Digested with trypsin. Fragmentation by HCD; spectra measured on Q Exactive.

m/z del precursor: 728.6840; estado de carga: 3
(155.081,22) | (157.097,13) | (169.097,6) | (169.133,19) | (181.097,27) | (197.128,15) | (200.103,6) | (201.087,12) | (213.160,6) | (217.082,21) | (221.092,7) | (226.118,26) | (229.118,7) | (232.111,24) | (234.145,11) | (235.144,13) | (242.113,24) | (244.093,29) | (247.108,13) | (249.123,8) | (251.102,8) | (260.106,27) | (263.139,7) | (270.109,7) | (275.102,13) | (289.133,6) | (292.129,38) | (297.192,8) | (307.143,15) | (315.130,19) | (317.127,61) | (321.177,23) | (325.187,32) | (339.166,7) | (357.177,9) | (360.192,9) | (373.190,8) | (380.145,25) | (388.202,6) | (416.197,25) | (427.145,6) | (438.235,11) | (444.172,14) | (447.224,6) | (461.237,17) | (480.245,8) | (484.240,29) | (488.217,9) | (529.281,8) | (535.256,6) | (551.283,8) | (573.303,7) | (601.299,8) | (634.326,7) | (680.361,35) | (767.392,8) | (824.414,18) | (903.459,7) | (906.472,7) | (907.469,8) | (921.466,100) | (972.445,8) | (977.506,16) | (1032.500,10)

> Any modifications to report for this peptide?
Yes. Present: carbamidomethylation on C3.

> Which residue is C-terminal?
K, lysine.

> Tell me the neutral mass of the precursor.
First m/z − 1.00728, then × 3: 2183.030 Da.

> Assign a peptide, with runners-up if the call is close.
1. GVC(cam)VIDQAEYQPGSPVYSSK | 99%

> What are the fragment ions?
157.097 -> b2, 234.145 -> y2, 242.113 -> internal PGS, 289.133 -> a3, 315.130 -> internal DQA, 317.127 -> b3, 321.177 -> y3, 339.166 -> internal PGSP, 357.177 -> internal IDQ, 360.192 -> internal PVY, 373.190 -> internal C(cam)VI, 388.202 -> a4, 416.197 -> b4, 438.235 -> internal PGSPV, 444.172 -> internal DQAE, 447.224 -> internal SPVY, 461.237 -> y9 2+, 484.240 -> y4, 488.217 -> internal C(cam)VID, 529.281 -> b5, 601.299 -> internal PGSPVY, 680.361 -> y6, 767.392 -> y7, 824.414 -> y8, 903.459 -> y9-H2O, 921.466 -> y9, 972.445 -> b9, 1032.500 -> y10-NH3

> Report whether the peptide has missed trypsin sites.
There are none.

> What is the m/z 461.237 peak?
m/z 461.237, ion y9 2+, the last 9 residues (PGSPVYSSK), charge 2+.

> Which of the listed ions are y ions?
y2, y3, y4, y6, y7, y8 and y9.